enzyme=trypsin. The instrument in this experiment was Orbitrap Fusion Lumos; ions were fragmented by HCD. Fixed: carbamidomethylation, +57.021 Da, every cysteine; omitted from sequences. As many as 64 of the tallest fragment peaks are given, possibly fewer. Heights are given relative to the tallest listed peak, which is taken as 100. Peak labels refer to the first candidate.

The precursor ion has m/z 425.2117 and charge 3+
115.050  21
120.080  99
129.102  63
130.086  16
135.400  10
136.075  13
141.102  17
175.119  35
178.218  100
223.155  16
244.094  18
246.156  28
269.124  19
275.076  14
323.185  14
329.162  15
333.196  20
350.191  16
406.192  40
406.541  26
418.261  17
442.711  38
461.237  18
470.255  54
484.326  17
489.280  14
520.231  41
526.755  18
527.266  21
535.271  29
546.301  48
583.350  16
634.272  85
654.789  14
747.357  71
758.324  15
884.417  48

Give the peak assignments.
- y1 +R, 175.119
- y2 +A, 246.156
- y3 +C, 406.192
- y4 +N, 520.231
- y5 +N, 634.272
- y6 +I, 747.357
- y7 +H, 884.417
- y7++, 442.711
- immonium F, 120.080

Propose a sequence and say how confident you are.
FK[GG]HINNCAR (confidence 0.99)

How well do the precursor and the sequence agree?
Taking 425.2121 as the calculated m/z, the error equals -1.0 ppm.